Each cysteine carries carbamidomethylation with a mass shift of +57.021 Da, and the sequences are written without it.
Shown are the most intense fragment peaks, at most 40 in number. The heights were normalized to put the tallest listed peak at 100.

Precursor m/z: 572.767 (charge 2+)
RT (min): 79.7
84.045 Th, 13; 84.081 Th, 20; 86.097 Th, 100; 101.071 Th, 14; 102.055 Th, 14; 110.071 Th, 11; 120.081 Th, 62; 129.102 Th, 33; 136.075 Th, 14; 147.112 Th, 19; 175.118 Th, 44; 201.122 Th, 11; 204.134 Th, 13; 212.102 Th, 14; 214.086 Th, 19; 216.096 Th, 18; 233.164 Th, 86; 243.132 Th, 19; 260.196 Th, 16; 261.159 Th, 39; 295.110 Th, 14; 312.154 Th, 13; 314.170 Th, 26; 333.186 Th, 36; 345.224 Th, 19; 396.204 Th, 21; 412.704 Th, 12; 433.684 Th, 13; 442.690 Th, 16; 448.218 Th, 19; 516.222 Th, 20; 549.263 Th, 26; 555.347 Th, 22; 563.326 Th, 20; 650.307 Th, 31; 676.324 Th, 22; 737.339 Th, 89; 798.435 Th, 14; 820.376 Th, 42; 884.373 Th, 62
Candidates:
- LFM(ox)STTN(deam)GTR (prob. 99%)
Modified residues: oxidation on M3 and deamidation on N7
Cleavages seen: 8 of 9
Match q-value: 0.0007
Measured neutral mass: 1143.519 Da
Order not fixed by the main ion series: G8-T9
Peaks accounted for: 86.097: Imm-L/I | 737.339: y(7) | 233.164: a(2) | 884.373: y(8) | 120.081: Imm-F | 175.118: y(1) | 820.376: y(8)-CH4SO | 261.159: b(2) | 333.186: y(3) | 650.307: y(6) | 549.263: y(5) | 516.222: y(9)++ | 448.218: y(4) | 442.690: y(8)++ | 295.110: int. FM(ox) | 433.684: y(8)-H2O++

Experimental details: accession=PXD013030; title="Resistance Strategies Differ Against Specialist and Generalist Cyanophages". Sample details: organism: Synechococcus; treatment: cyanophage infection. The digestion used trypsin. Mass spectrometer: Q Exactive. Fragmentation method: HCD.